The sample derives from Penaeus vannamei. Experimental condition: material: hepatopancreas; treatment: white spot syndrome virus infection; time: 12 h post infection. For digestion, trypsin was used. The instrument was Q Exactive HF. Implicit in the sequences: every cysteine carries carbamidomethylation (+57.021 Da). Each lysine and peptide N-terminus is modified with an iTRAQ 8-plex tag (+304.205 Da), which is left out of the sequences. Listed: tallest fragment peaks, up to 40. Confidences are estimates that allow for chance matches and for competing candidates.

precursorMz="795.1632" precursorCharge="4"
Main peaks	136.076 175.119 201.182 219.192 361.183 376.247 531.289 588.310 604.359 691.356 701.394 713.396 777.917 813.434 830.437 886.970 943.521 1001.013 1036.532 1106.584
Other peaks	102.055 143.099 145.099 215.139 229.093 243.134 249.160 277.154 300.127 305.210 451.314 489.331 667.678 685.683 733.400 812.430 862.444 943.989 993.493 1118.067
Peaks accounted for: immonium E 102.055; immonium Y 136.076; y1 175.119; int. LE-CO 215.139; int. NN 229.093; int. LE 243.134; int. YL-CO 249.160; int. YL 277.154; int. NNA 300.127; tag ion 305.210; y3 361.183; b1 376.247; b2 489.331; y5 531.289; y6 588.310; b3 604.359; y7 701.394; b7^2+ 713.396; b4 733.400; b8^2+ 777.917; y8-H2O 812.430; b9^2+ 813.434; y8 830.437; b5 862.444; b10^2+ 886.970; y9 943.521; b11^2+ 943.989; b6 993.493; b12^2+ 1001.013; b13^2+ 1036.532; y10 1106.584; b14^2+ 1118.067
Candidate: ALDEEMKEAFNNAYLELGGLGER - almost certain, 99%
Modified residues: only the fixed ones; Theoretical neutral mass: 3176.6273 Da; Precursor error: -1.1 ppm; Bonds covered: 20 of 22; Observed mass: 3176.624 Da